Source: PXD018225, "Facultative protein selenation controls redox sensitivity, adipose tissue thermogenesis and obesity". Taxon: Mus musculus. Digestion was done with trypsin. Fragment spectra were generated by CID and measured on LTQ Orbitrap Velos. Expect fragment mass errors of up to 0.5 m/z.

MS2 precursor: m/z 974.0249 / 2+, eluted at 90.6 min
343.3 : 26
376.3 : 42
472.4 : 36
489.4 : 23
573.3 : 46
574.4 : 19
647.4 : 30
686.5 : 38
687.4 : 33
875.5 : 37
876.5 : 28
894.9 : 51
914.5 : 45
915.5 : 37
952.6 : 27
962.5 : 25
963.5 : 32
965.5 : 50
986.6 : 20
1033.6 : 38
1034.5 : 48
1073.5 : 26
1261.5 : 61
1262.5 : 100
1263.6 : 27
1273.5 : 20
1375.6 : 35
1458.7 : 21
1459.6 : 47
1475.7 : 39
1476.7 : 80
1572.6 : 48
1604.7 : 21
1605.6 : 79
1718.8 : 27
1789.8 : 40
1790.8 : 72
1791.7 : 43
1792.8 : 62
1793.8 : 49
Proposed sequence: (+229.16)-IETLC(+125.05)ASC(+125.05)SALK(+229.16) 99%
Monoisotopic mass: 1946.0259 Da; Precursor mass error: +4.8 ppm; Matched intensity: 37%; Backbone bonds with an ion: 10 of 11; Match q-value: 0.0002; From protein: Utrophin (Utrn, E9Q6R7); Taxon: Mus musculus
Fragment ions: y8 = 1261.5 | parent-18^2 = 965.5 | b3 = 573.3 | b5 = 914.5 | y1 = 376.3 | y10 = 1475.7 | y7 = 1033.6 | b4 = 686.5 | y5 = 875.5 | b2 = 472.4 | y4 = 647.4 | b1 = 343.3 | y6 = 962.5 | y2 = 489.4 | b10 = 1458.7 | y11 = 1604.7 | b3 M+1 = 574.4